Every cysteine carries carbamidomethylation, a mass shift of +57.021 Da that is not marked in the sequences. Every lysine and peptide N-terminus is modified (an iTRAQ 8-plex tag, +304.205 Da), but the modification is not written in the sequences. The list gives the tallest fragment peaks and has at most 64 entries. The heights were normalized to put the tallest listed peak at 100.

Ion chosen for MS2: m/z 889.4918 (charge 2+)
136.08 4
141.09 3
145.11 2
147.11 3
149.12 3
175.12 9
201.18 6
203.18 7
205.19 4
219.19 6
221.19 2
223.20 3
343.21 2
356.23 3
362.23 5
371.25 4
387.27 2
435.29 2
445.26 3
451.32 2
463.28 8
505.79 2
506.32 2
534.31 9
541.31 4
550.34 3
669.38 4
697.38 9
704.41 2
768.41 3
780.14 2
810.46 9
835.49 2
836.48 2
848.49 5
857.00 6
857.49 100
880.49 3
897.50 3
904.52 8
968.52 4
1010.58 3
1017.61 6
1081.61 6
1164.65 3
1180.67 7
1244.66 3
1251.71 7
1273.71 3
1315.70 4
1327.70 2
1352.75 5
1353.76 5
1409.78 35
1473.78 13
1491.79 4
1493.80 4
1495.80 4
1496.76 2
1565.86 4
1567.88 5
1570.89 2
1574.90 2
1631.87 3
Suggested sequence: GTAYISIAM[Oxidation]YVIR - 99%
Precursor error: -3.4 ppm
Share of listed intensity explained: 62%
Bond coverage: 11 of 12
Neutral mass: 1776.969 Da
Explained peaks:
imm. Y	136.08
y1	175.12
b1	362.23
y3	387.27
a2	435.29
b2-18	445.26
b2	463.28
a3	506.32
b3	534.31
y9^2	541.31
y4	550.34
a4	669.38
b4	697.38
y6-64	704.41
y6	768.41
b5	810.46
p-64^2	857.49
p-18^2	880.49
b6	897.50
y8-64	904.52
y8	968.52
b7	1010.58
y9-64	1017.61
b8	1081.61
b9-64	1164.65
y10-64	1180.67
y10	1244.66
y11-64	1251.71
y11	1315.70
b10-64	1327.70
y12-64	1352.75
y12-64 13C	1353.76

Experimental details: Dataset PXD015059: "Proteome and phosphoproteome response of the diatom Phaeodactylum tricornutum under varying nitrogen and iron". Sampled organism(s): Phaeodactylum tricornutum. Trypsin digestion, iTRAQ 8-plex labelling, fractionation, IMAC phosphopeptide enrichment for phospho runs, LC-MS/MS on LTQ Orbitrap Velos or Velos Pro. Sample conditions: material: cells; fraction: fraction 2. Measurements were performed with LTQ Orbitrap Velos as the instrument.